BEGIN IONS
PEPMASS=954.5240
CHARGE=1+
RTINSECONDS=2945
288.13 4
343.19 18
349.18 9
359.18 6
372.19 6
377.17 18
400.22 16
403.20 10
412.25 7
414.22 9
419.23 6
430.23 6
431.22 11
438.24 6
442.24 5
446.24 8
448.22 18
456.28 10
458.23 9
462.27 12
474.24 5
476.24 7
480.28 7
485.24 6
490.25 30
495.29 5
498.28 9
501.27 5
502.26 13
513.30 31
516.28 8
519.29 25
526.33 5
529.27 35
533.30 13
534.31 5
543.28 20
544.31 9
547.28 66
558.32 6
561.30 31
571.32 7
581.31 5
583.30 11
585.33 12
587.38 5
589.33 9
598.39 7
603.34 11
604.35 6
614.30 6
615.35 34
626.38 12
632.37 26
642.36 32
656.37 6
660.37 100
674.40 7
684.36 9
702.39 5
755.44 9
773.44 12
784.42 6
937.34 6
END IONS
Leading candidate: AVATGLFLY
Est. probability: 0.99
Modifications: none; Theoretical neutral mass: 953.5222 Da; Error: -5.8 ppm; Matched intensity: 29%; Bond coverage: 4 of 8; Organism: Homo sapiens
Peak assignments: 660.37 b7, 642.36 b7-H2O, 513.30 b6, 632.37 a7, 343.19 internal-ATGL, 400.22 b5, 755.44 b8-H2O, 784.42 y7, 419.23 internal-TGLF, 495.29 b6-H2O, 442.24 y3

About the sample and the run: The biological source of the sample is Homo sapiens. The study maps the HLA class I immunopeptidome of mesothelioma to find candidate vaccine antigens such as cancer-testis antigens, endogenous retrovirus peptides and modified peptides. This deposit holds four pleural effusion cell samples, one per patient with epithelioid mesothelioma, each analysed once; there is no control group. The sample: material: pleural effusion cells; clinical group: epithelioid malignant pleural mesothelioma; extract: HLA class I peptides (W6/32 immunoprecipitation). Take into account that no protease digestion was applied to these peptides. The spectra were recorded on Bruker Daltonics timsTOF series.